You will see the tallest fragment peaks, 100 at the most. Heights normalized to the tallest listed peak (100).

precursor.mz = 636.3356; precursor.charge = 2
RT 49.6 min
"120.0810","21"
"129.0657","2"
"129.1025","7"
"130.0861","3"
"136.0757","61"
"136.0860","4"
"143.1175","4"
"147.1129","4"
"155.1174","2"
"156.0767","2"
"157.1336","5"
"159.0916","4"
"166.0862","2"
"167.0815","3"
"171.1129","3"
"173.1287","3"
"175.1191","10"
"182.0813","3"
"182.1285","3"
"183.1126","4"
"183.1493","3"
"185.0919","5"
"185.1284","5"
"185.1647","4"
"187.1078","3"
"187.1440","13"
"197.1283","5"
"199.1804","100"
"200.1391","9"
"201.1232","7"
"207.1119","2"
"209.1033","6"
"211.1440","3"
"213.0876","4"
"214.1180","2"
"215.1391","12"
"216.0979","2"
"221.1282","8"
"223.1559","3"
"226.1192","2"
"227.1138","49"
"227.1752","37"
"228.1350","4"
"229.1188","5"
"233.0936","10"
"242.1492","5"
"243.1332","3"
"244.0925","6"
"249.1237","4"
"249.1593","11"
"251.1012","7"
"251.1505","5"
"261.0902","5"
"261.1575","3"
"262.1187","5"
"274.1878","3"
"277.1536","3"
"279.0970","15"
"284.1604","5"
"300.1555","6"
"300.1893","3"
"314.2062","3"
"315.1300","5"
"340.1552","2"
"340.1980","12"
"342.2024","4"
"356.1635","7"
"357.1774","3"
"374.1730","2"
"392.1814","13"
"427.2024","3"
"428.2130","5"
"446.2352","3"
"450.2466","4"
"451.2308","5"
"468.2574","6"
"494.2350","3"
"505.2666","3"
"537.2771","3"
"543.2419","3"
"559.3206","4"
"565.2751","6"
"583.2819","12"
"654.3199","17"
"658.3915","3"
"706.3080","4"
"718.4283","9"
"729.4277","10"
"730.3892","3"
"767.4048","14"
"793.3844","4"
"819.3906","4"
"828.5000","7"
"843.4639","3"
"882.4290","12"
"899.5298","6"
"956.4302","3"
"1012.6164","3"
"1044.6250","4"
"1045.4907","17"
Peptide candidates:
- LLYDLADQLHA, confident
Chemical formula: C58H90N14O18 | Precursor mass error: +0.7 ppm | Explained intensity: 62% | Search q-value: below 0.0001 | Taxon: Mus musculus | Precursor neutral mass: 1270.657 Da | Cleavage: one end was not made by the enzyme | Residues whose order the peaks leave open: H10-A11
Annotated peaks:
199.1804: a2
136.0757: immonium Y
227.1138: y2
227.1752: b2
654.3199: y6
1045.4907: y9
279.0970: int. YD
767.4048: y7
392.1814: int. LYD
340.1980: y3
583.2819: y5
882.4290: y8
249.1593: int. LY-CO
201.1232: int. DL-CO
251.1012: int. YD-CO
209.1033: y2-H2O
244.0925: int. DQ
300.1555: int. DLA
565.2751: y5-H2O
468.2574: y4
451.2308: y4-NH3
428.2130: int. LADQ
185.1284: int. LA
242.1492: int. QL
157.1336: int. LA-CO
315.1300: int. ADQ
229.1188: int. DL
251.1505: int. LH
450.2466: y4-H2O
277.1536: int. LY
357.1774: int. DQL
223.1559: int. LH-CO
494.2350: int. DQLH
505.2666: b4
216.0979: int. DQ-CO

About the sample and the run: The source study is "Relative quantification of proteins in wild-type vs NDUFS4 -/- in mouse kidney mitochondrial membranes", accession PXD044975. organism=Mus musculus. Sample details: material: kidney mitochondrial membranes; genotype: wild type; health: healthy; time: age 4-5 weeks. Protease: trypsin. Instrument: Q Exactive HF; fragmentation: HCD.